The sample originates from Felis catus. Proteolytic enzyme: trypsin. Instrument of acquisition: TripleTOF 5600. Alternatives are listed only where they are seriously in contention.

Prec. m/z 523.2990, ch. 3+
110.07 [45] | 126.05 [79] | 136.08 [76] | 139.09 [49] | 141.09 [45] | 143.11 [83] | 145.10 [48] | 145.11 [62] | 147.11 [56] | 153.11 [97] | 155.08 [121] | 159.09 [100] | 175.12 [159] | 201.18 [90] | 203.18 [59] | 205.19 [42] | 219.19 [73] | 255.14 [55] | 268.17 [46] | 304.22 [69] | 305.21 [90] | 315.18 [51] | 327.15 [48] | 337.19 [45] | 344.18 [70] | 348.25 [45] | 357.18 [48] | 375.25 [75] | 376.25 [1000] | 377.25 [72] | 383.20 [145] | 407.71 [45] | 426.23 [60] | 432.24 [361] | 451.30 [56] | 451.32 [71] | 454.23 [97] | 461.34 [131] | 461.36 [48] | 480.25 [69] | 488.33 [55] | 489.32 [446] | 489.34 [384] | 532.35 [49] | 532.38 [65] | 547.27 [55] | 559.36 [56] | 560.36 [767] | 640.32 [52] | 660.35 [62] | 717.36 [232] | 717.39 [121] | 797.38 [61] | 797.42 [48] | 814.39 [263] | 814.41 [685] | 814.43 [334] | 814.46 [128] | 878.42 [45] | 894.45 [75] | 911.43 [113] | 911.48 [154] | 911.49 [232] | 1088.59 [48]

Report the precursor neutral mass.
Result 1566.875 Da; calc: (m/z − 1.00728) × 3.

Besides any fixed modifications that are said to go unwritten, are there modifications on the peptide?
Modified: yes (an iTRAQ 8-plex tag on the N-terminus).

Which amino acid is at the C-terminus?
R = arginine.

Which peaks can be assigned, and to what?
m/z 175.12: y1 +R
m/z 432.24: y3 +AW
m/z 547.27: y4 +D
m/z 660.35: y5 +L
m/z 717.36: y6 +G
m/z 814.41: y7 +P
m/z 407.71: y7++
m/z 911.48: y8 +P
m/z 376.25: b1 +[+304.2054]-A
m/z 489.34: b2 +L
m/z 560.36: b3 +A
m/z 344.18: y2-NH3
m/z 797.38: y7-NH3
m/z 894.45: y8-NH3
m/z 348.25: a1
m/z 461.34: a2
m/z 532.38: a3
m/z 155.08: int(PG)
m/z 268.17: int(PGL)
m/z 454.23: int(PGLDA)
m/z 480.25: int(PPGLD)
m/z 159.09: immonium W
m/z 305.21: whole tag

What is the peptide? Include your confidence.
1) [+304.2054]-ALAPPPGLDAWR (confident, 99%)

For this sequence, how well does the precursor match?
The computed m/z is 523.3014; the error is therefore -4.7 ppm.

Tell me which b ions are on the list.
b1, b2 and b3.